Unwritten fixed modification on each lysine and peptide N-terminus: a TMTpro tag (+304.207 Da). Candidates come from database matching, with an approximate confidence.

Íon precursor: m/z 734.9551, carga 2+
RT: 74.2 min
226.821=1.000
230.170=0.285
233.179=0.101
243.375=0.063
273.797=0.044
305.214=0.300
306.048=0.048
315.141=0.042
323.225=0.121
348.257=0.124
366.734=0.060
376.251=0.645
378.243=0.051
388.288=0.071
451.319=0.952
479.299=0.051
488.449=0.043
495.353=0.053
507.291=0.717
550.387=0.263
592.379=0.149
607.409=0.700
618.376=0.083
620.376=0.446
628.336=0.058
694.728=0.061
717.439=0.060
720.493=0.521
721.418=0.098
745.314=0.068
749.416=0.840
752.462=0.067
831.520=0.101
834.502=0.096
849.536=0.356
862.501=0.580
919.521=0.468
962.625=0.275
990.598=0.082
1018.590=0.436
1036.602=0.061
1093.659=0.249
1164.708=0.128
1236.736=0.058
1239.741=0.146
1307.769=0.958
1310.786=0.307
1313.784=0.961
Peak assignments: y1 +K 451.319, y2 +V 550.387, y3 +G 607.409, y4 +L 720.493, y5 +E 849.536, y6 +I 962.625, y7 +M 1093.659, b1 +A 376.251, b2 +M 507.291, b3 +I 620.376, b4 +E 749.416, b5 +L 862.501, b6 +G 919.521, b7 +V 1018.590, y5-H2O 831.520, a1 348.257, a2 479.299, a3 592.379, a4 721.418, a5 834.502, a7 990.598, intact tag 305.214
Candidate: AMIELGVK - 99%
Modified residues: only the fixed ones
Mass error: -1.6 ppm
Matched intensity: 63%
Bond coverage: 7 of 7
Neutral mass: 1467.896 Da
Stretches of unproven order: none

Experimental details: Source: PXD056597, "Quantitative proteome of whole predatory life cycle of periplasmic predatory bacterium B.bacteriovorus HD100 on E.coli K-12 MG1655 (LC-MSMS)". Material from Bdellovibrio bacteriovorus HD100 was analysed. The sample: strain: HD100 and K-12 MG1655; material: cell pellet; genotype: wild type; medium: Ca/HEPES buffer. The enzyme used for digestion was trypsin. Spectra from Orbitrap Fusion Lumos.